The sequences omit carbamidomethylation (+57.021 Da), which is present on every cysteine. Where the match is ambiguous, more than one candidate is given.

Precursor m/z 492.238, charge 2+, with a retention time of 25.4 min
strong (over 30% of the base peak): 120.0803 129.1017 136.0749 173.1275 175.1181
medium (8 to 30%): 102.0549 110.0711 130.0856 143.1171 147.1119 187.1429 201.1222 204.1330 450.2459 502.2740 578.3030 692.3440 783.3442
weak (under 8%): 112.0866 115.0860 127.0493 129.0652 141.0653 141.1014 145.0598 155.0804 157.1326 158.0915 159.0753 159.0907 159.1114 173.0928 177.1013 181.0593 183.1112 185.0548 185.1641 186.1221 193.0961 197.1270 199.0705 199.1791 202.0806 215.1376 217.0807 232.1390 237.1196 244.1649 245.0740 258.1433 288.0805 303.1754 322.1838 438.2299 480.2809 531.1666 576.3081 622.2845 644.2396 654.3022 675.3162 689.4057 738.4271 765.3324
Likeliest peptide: SGFNQFQR (0.99)
Modifications: none; Bond coverage: 6 of 7; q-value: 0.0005; Organism: Phaeodactylum tricornutum; Observed mass: 982.461 Da; Order not shown by the fragments: S1-G2
Peaks accounted for:
112.0866,imm(R-17)
120.0803,imm(F)
127.0493,b2-18
145.0598,b2
158.0915,y1-17
175.1181,y1
303.1754,y2
450.2459,y3
578.3030,y4
675.3162,y5-17
692.3440,y5

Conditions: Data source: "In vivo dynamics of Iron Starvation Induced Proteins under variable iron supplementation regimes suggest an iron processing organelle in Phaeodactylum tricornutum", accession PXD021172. The sample was sourced from Phaeodactylum tricornutum. Sample conditions: material: cells. Proteins were cut into peptides with trypsin. Acquisition was done on Q Exactive Plus.